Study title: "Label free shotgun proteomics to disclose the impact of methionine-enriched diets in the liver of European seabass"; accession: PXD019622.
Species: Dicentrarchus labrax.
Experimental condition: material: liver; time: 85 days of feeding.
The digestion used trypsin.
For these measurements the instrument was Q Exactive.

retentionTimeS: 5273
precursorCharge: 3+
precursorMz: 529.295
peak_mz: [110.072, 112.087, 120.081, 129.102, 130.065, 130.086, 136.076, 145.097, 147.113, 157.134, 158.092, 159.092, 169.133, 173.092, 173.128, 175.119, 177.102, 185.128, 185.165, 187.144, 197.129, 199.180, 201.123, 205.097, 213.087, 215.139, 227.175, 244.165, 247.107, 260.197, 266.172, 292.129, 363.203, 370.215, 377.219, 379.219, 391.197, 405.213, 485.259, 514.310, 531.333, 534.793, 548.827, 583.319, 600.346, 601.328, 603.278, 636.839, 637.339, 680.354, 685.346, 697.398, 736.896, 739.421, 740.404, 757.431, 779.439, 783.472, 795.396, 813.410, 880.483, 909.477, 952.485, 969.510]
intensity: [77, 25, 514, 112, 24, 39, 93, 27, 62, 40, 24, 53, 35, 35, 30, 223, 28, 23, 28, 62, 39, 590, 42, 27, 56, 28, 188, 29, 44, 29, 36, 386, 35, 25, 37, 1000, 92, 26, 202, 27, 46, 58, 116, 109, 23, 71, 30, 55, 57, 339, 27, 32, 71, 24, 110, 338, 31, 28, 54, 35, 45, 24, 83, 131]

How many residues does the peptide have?
14 residues in total.

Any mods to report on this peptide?
None to report.

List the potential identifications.
#1 ILSGFVPDPESLRR 99%

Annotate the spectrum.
[(112.087, "immonium R-NH3"), (120.081, "immonium F"), (158.092, "y1-NH3"), (169.133, "int. VP-CO"), (173.128, "int. LS-CO"), (175.119, "y1"), (177.102, "int. GF-CO"), (197.129, "int. VP"), (199.180, "a2"), (201.123, "int. LS"), (205.097, "int. GF"), (213.087, "int. PD"), (227.175, "b2"), (266.172, "y4++"), (292.129, "int. SGF"), (370.215, "y6-H2O++"), (379.219, "y6++"), (391.197, "int. SGFV"), (405.213, "int. LSGF"), (485.259, "y8++"), (514.310, "y4-NH3"), (531.333, "y4"), (534.793, "y9++"), (583.319, "int. PESLR"), (636.839, "y11++"), (637.339, "y11++ isotope"), (680.354, "y12++"), (736.896, "y13++"), (739.421, "y6-H2O"), (740.404, "y6-NH3"), (757.431, "y6"), (952.485, "y8-NH3"), (969.510, "y8")]

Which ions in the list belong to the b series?
b2.

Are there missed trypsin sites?
Missed sites: 1, after R13.

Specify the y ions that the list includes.
y1, y4, y6, y8, y9, y11, y12 and y13.

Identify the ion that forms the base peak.
m/z 379.219, ion y6++, the last 6 residues (PESLRR), charge 2+.